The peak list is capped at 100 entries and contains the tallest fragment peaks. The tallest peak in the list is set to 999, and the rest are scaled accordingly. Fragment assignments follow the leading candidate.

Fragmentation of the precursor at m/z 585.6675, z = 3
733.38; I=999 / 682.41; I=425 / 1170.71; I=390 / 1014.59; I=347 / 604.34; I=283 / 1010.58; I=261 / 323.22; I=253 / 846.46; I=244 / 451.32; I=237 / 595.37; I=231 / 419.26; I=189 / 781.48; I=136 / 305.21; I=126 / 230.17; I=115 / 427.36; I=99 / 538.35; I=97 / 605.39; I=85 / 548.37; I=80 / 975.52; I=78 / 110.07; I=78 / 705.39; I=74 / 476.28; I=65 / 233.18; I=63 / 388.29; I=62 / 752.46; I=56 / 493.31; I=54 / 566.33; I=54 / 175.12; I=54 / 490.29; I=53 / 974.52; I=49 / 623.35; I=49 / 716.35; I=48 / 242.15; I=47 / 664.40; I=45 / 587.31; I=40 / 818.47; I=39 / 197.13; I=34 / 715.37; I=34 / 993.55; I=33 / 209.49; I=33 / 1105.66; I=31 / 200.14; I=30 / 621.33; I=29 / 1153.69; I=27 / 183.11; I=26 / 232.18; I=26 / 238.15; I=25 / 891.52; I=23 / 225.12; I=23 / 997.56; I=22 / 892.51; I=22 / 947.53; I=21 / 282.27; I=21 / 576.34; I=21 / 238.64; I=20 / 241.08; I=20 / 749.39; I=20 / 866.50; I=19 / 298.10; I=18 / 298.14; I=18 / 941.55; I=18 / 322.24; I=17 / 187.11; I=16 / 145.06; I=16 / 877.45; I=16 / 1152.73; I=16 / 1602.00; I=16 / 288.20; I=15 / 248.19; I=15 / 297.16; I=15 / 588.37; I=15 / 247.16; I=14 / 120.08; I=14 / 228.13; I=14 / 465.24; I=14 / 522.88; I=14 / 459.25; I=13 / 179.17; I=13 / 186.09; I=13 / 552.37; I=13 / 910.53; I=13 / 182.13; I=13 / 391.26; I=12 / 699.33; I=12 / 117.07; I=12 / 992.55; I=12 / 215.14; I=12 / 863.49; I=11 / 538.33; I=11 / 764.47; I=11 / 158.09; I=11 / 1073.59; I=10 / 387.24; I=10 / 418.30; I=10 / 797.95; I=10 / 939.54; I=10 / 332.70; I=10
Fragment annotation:
451.32 y1
538.35 y2
595.37 y3
682.41 y4
781.48 y5
419.26 b1
476.28 b2
604.34 b3
733.38 b4
846.46 b5
974.52 b6
1073.59 b7
664.40 y4-H2O
332.70 y4-H2O++
891.52 y6-H2O
892.51 y6-NH3
459.25 b2-NH3
587.31 b3-NH3
715.37 b4-H2O
716.35 b4-NH3
391.26 a1
705.39 a4
818.47 a5
117.07 int(SG-CO)
145.06 int(SG)
158.09 int(GQ-CO)
186.09 int(GQ)
187.11 int(VS)
200.14 int(QV-CO)
228.13 int(QV)
242.15 int(IQ)
305.21 whole tag
Top hit: (tmtpro)-NGQEIQVSGSK(tmtpro) 0.99
PTMs: a TMTpro tag on the N-terminus and a TMTpro tag on K11
Monoisotopic mass: 1753.9820 Da
Precursor error: -0.7 ppm
Intensity explained: 54%
Bonds covered: 10 of 10
Observed mass: 1753.981 Da

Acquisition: Sampled organism(s): Python bivittatus. Conditions of this sample: material: heart ventricle tissue; mixed: pooled feeding timepoints (TMT multiplex). Digestion protease: trypsin. Measured on Q Exactive HF-X. Fragment peaks have been charge-reduced to 1+ wherever their charge could be determined.